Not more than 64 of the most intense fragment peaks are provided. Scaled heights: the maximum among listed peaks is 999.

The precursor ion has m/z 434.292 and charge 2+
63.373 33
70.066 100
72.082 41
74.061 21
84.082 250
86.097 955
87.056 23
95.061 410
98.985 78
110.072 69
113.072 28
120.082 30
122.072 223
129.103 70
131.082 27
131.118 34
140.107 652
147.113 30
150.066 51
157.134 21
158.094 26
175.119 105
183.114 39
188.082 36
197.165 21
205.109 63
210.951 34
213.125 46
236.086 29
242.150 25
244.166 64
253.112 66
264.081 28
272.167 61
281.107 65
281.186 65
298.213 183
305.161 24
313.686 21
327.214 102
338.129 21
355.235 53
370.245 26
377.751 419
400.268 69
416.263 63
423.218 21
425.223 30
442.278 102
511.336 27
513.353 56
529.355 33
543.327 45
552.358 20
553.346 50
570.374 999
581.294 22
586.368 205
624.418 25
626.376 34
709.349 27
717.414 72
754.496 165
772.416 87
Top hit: LK(prop)GIRPK, 0.90
Matched intensity: 54%
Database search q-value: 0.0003
Protein match: Ribosome biogenesis regulatory protein homolog (RRS1, Q15050)
Position in protein: 120-126
Organism: Homo sapiens
Order taken from the database: none
What each peak is:
ion	m/z
y5	570.374
imm(L/I)	86.097
y6(2+)	377.751
imm(K-NH3)	84.082
b2	298.213
y6	754.496
GIR internal	327.214
imm(P)	70.066
y1-H2O	129.103
y3	400.268
b2-NH3	281.186
y2	244.166
y4	513.353
b3	355.235
y5-NH3	553.346
y1	147.113
K(prop)GIR internal	511.336
b5	624.418
K(prop)G internal	242.150

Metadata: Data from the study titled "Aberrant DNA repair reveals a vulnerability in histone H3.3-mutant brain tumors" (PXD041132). The material is from Homo sapiens. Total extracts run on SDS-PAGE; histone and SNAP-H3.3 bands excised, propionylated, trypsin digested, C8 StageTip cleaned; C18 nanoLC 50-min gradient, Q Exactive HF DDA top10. Conditions of this sample: strain: U2OS; material: cells (histone gel bands from total extract). The proteins had been digested by trypsin. Setup: Q Exactive HF, HCD.